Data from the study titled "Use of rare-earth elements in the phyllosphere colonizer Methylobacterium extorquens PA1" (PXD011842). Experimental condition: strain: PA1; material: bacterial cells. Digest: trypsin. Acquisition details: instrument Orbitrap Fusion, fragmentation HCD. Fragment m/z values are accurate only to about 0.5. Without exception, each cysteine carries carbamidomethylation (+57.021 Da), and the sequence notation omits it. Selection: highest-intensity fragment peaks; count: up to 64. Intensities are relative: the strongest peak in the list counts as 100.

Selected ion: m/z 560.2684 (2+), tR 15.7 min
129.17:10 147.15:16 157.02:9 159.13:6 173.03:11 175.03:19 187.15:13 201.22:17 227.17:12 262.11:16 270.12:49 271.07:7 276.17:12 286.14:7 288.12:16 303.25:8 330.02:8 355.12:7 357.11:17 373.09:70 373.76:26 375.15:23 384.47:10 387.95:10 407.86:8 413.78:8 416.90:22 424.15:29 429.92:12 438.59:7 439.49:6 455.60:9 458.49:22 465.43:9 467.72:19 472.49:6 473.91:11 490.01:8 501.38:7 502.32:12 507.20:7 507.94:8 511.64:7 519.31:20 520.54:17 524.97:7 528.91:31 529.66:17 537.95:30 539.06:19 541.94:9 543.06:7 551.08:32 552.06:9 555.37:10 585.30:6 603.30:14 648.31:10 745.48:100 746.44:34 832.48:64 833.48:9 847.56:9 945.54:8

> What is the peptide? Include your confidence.
SSLSPEQESR
Match confidence: high
Alternative assignments: -

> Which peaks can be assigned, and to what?
147.15 is a2, 157.02 is b2-H2O, 175.03 is b2 or y1, 262.11 is y2, 270.12 is b3-H2O, 288.12 is b3, 357.11 is b4-H2O, 373.09 is y6^2, 375.15 is b4, 416.90 is y7^2, 519.31 is y4, 551.08 is precursor-H2O^2, 648.31 is y5, 745.48 is y6, 746.44 is y6 iso1, 832.48 is y7, 833.48 is y7 iso1